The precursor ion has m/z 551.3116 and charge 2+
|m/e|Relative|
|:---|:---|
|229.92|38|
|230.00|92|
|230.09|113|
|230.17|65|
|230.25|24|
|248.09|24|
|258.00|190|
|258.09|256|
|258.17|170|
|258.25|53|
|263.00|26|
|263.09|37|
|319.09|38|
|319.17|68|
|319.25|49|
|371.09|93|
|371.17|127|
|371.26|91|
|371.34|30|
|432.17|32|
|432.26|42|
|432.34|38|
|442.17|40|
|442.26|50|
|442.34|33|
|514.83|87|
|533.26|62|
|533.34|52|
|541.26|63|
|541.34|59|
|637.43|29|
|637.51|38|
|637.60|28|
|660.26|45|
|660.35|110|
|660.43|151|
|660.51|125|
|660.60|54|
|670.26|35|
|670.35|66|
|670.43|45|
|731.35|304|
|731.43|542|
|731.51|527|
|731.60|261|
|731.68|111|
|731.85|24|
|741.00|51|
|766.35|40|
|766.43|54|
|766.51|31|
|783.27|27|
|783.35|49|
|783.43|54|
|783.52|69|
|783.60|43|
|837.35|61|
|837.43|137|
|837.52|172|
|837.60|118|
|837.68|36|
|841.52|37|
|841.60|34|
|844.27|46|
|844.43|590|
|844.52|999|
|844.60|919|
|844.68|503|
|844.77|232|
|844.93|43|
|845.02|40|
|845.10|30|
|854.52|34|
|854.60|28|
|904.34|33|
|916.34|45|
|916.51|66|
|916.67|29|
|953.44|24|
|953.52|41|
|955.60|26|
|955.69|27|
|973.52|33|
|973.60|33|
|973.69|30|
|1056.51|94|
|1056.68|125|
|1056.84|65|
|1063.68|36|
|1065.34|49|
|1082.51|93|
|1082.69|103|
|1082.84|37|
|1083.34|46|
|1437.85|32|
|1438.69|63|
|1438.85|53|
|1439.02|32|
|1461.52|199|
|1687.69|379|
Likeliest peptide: (cam)-AEIADLLATK
Match probability: 55%
Also possible: AE(cam)IADLLATK 20%
These differ only in where the modification sits.
Neutral mass: 1100.609 Da
Explained peaks (best match): 230.00 -> a2, 248.09 -> y2, 258.09 -> b2, 319.17 -> y3, 371.17 -> b3, 432.26 -> y4, 442.26 -> b4, 660.43 -> y6, 670.35 -> b6, 731.43 -> y7, 783.52 -> b7, 844.52 -> y8, 854.52 -> b8, 973.60 -> y9

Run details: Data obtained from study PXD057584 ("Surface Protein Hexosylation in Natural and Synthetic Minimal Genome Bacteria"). Species in the dataset: Mycoplasmoides genitalium G37 and Mycoplasma mycoides subsp. capri str. GM12. Conditions of this sample: strain: JCVI-Syn3A; material: membrane-enriched cell fraction; genotype: synthetic minimal genome; medium: SP4 medium with 3 mg/mL maltose; time: stationary phase; extract: trypsin/Lys-C digest, C18 cleanup. Digested with trypsin. Spectra from LTQ Orbitrap Velos Pro. Low-resolution MS/MS; allow 0.5 m/z on fragment masses.